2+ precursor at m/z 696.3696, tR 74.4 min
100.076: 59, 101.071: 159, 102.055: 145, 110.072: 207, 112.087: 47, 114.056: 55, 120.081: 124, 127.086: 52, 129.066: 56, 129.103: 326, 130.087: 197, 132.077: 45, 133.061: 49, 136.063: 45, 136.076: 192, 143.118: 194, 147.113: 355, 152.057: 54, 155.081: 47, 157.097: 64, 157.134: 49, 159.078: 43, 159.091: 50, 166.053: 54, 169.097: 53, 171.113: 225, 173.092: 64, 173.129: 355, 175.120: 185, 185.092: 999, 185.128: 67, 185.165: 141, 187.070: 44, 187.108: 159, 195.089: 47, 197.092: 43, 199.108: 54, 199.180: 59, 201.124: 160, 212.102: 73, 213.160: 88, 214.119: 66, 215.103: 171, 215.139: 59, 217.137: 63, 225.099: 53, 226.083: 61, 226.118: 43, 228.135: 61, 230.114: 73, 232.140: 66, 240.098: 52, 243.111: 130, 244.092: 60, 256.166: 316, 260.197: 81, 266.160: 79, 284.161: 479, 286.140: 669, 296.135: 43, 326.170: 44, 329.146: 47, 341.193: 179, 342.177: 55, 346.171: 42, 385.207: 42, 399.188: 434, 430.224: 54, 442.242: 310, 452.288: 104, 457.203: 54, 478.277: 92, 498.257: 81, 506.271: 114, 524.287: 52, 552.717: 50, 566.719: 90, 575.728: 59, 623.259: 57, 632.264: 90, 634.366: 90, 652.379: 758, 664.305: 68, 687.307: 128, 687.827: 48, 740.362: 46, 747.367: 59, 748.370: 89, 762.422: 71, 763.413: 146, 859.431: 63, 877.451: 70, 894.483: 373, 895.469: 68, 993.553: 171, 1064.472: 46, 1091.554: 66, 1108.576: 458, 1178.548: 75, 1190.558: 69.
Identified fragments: 147.113 is y1 +K | 341.193 is y3 +GH | 442.242 is y4 +T | 652.379 is y6 +PI | 894.483 is y8 +NQ | 993.553 is y9 +V | 114.056 is b1 +(ac)-A | 185.092 is b2 +A | 284.161 is b3 +V | 399.188 is b4 +D | 498.257 is b5 +V | 740.362 is b7 +NQ | 1108.576 is b11 | 129.103 is y1-H2O | 130.087 is y1-NH3 | 266.160 is y2-H2O | 634.366 is y6-H2O | 762.422 is y7-H2O | 763.413 is y7-NH3 | 877.451 is y8-NH3 | 157.097 is a2 | 256.166 is a3 | 143.118 is int. AV-CO | 159.078 is int. TG | 171.113 is int. AV | 187.108 is int. VD-CO | 195.089 is int. GH | 214.119 is int. VN | 215.103 is int. VD | 215.139 is int. IT | 226.118 is int. QP | 243.111 is int. NQ | 286.140 is int. AVD | 296.135 is int. TGH | 329.146 is int. DVN | 342.177 is int. VNQ | 385.207 is int. AVDV | 457.203 is int. DVNQ | 506.271 is int. PITGH | 101.071 is imm(Q) | 110.072 is imm(H)
Likeliest peptide: (ac)-AAVDVNQPITGHK (prob. 0.99)
Monoisotopic mass: 1390.7205 Da | Explained intensity: 65% | Bonds covered: 10 of 12 | Protein match: V-type proton ATPase subunit B 1 (vha-12, Q19626) | Protein positions: 2-14 | Organism: Caenorhabditis elegans | Neutral mass: 1390.725 Da | Order not shown by the fragments: N6-Q7, P8-I9

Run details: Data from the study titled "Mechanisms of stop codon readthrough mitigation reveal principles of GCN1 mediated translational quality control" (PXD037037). Organisms in this study: Caenorhabditis elegans and Homo sapiens. Cleaved with trypsin. Instrument used: Q Exactive HF. Fragmentation used: HCD.